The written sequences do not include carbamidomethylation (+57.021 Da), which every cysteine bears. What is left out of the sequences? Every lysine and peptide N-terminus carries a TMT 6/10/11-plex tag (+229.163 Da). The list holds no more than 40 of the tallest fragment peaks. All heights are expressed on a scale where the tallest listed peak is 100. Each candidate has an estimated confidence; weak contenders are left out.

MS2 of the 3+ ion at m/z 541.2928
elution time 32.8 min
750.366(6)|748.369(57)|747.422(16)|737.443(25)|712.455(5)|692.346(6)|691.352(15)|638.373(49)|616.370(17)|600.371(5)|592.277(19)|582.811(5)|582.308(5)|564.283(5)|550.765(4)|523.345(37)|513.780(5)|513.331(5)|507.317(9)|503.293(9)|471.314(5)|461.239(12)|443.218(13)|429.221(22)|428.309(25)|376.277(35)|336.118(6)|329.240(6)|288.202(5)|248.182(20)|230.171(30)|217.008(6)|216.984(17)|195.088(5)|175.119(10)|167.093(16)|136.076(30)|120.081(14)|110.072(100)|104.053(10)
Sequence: ACMVGHVDFK - 0.99
Elemental formula: C66[13C]8H118N16[15N]2O18S2
Calculated mass: 1620.8522 Da
Error: +2.7 ppm
Cleavages seen: 8 of 9
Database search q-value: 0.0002
Source protein: Dual E2 ubiquitin-conjugating enzyme/E3 ubiquitin-protein ligase BIRC6 (Birc6, A0A0G2JZ53)
Organism: Rattus norvegicus
Measured neutral mass: 1620.857 Da
Peaks accounted for: M immonium at 104.053; H immonium at 110.072; F immonium at 120.081; internal-GH-CO at 167.093; internal-GH at 195.088; cleaved tag at 230.171; y1 at 376.277; b6++ at 443.218; b2 at 461.239; y2 at 523.345; a3 at 564.283; b3 at 592.277; y3 at 638.373; b4 at 691.352; y4 at 737.443; b5 at 748.369

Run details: Organism of origin: Rattus norvegicus. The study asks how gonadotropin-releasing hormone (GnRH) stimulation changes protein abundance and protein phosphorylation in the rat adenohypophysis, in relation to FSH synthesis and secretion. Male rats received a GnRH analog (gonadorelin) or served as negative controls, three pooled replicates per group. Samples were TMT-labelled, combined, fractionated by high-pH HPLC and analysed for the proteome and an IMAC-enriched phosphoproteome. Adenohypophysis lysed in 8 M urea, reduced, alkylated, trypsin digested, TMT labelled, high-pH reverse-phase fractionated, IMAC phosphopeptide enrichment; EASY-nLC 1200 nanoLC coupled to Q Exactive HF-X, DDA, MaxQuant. The protease used was trypsin. Fragmentation = HCD.